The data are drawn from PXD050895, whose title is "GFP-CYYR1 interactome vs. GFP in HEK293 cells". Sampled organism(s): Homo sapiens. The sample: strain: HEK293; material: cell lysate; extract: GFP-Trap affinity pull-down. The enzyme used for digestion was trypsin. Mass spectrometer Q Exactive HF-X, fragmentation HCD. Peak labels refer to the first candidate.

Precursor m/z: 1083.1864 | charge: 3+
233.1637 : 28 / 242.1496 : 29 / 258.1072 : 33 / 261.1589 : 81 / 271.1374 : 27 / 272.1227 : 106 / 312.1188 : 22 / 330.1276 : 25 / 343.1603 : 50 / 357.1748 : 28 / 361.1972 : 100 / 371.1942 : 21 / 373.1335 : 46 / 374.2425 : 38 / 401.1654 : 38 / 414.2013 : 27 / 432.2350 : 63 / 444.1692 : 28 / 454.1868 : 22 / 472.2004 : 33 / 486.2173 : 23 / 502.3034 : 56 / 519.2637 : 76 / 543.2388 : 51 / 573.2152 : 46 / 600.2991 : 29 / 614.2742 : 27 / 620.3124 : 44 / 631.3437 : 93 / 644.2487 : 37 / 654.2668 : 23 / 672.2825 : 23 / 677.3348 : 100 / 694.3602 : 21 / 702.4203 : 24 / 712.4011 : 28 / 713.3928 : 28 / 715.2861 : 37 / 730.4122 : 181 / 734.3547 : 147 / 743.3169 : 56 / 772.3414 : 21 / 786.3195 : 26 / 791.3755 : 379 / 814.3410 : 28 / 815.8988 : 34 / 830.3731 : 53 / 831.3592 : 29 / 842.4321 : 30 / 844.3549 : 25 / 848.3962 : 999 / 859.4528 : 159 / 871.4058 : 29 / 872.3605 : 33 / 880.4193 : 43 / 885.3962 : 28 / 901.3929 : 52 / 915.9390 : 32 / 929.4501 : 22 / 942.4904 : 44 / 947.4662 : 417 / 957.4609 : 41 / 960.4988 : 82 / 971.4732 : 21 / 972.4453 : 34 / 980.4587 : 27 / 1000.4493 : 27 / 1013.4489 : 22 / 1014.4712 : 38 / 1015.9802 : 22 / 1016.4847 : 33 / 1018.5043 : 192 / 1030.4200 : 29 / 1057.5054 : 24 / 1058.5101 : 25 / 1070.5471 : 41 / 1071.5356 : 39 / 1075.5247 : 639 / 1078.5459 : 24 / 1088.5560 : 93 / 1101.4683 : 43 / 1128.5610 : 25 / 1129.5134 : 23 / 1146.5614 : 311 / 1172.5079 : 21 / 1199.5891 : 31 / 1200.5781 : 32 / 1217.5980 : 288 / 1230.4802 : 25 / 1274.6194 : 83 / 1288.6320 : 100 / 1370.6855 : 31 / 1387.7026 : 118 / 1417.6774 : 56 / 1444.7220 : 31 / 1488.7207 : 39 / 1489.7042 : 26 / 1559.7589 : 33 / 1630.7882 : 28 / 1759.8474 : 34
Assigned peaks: 233.1637 -> a2, 242.1496 -> internal LQ, 258.1072 -> internal QE, 261.1589 -> b2, 271.1374 -> internal AAAG, 272.1227 -> internal AEA, 312.1188 -> internal EAE-H2O, 330.1276 -> internal EAE, 343.1603 -> internal GLGD, 357.1748 -> internal QEV, 361.1972 -> y2, 371.1942 -> internal LQE, 373.1335 -> internal GDAE, 374.2425 -> b3, 401.1654 -> internal AEAE, 432.2350 -> y3, 486.2173 -> internal QEVE, 502.3034 -> b4, 519.2637 -> y4, 600.2991 -> y14-H2O++, 620.3124 -> y5, 631.3437 -> b5, 677.3348 -> y6, 702.4203 -> a6, 712.4011 -> b6-H2O, 713.3928 -> b6-NH3, 730.4122 -> b6, 734.3547 -> y7, 791.3755 -> y8, 842.4321 -> b7-NH3, 848.3962 -> y9, 859.4528 -> b7, 929.4501 -> y10-H2O, 942.4904 -> b8-H2O, 947.4662 -> y10, 960.4988 -> b8, 1015.9802 -> y23++, 1016.4847 -> y23++ iso1, 1018.5043 -> y11, 1057.5054 -> y12-H2O, 1058.5101 -> y12-NH3, 1070.5471 -> b9-H2O, 1071.5356 -> b9-NH3, 1075.5247 -> y12, 1088.5560 -> b9, 1128.5610 -> y13-H2O, 1146.5614 -> y13, 1199.5891 -> b10-H2O, 1200.5781 -> b10-NH3, 1217.5980 -> b10, 1274.6194 -> b11, 1288.6320 -> y15, 1370.6855 -> b12-NH3, 1387.7026 -> b12, 1417.6774 -> y16, 1444.7220 -> b13, 1488.7207 -> y17, 1559.7589 -> b14, 1630.7882 -> b15, 1759.8474 -> b16
Top hit: FLLQEVETQEGLGDAEAEAAAGAVGGGGTSAWR (99%)
PTMs: none
Molecular formula: C139H215N39O51
Calculated monoisotopic mass: 3246.5429 Da
Explained intensity: 83%
Cleavages seen: 29 of 32
Protein match: Zinc finger CCCH-type antiviral protein 1-like (ZC3HAV1L, Q96H79)
Neutral mass: 3246.537 Da
Order not shown by the fragments: F1-L2, W32-R33